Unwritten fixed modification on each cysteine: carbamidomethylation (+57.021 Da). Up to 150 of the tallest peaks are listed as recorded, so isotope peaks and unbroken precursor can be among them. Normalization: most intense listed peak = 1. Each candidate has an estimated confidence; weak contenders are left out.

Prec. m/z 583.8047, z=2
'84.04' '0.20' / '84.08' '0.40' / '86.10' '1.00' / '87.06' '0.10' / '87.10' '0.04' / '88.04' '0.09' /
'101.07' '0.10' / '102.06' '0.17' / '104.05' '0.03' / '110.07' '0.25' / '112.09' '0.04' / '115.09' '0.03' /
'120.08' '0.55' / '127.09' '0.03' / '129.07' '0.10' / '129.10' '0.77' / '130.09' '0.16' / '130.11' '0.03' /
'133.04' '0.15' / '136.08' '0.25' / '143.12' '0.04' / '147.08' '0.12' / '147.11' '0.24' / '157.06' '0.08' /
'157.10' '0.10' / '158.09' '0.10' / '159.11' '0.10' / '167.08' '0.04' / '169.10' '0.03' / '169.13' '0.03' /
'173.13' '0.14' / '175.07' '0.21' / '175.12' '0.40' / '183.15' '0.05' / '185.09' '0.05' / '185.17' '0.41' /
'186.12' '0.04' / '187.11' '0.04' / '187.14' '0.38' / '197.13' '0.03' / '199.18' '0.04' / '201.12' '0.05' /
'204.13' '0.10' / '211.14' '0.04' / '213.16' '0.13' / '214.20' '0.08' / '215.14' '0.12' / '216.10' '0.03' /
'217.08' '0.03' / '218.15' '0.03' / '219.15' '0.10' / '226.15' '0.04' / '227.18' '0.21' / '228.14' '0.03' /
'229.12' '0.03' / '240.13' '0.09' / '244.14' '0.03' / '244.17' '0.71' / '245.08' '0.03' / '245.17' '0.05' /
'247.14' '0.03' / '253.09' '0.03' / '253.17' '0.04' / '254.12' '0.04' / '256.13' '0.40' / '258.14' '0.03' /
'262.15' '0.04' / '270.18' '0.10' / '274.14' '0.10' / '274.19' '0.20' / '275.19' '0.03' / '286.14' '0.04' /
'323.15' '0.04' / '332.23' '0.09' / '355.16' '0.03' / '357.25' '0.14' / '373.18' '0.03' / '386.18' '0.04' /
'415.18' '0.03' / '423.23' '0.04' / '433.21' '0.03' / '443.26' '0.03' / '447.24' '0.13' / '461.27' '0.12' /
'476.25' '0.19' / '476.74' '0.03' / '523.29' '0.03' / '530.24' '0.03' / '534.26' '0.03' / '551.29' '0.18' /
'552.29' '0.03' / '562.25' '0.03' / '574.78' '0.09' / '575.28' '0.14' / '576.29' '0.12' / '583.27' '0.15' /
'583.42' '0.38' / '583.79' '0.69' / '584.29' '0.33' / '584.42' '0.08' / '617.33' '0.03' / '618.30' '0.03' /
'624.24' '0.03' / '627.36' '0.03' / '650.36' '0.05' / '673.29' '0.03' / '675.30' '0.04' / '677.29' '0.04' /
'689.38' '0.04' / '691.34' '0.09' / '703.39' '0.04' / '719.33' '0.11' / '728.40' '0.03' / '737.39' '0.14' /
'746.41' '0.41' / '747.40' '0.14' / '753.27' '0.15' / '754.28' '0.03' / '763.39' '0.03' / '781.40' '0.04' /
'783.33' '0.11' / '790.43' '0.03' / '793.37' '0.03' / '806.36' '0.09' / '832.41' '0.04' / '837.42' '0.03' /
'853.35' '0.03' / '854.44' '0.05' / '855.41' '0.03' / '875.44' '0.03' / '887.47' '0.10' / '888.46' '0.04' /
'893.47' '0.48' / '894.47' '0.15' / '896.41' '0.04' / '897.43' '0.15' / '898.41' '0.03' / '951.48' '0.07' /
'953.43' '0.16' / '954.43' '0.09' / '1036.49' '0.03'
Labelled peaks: 86.10 (L/I immonium) | 129.10 (y1-H2O) | 120.08 (F immonium) | 893.47 (y8) | 746.41 (y7) | 84.08 (K-NH3 immonium) | 256.13 (b3-H2O) | 147.11 (y1) | 175.07 (b2) | 84.04 (E-H2O immonium) | 102.06 (E immonium) | 130.09 (y1-NH3) | 894.47 (y8 iso1) | 447.24 (y8^2) | 147.08 (a2) | 576.29 (y5) | 461.27 (y4) | 204.13 (y2) | 274.14 (b3) | 332.23 (y3) | 88.04 (D immonium) | 157.06 (b2-H2O) | 689.38 (y6) | 187.11 (y2-NH3) | 87.10 (L/I immonium iso1) | 286.14 (GLD internal) | 186.12 (y2-H2O) | 443.26 (y4-H2O) | 415.18 (GLDE internal) | 433.21 (FGLD internal) | 130.11 (y1-H2O iso1)
Peptide candidates:
  SSVFGLDEKGK - 0.99
PTMs: none; Calculated monoisotopic mass: 1165.5979 Da; Cleavages seen: 9 of 10; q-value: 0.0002; Protein's organism: Dreissena polymorpha; Precursor neutral mass: 1165.595 Da; Order taken from the database: none
Likely also present: VIFDTNNSAGK, 2+, precursor 583.30. Ions: 213.16 (b2) | 476.25 (y5) | 691.34 (y7) | 806.36 (y8) | 953.43 (y9)

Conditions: In terms of species, the sample is from Dreissena polymorpha. Enzyme: trypsin. Measured on Q Exactive.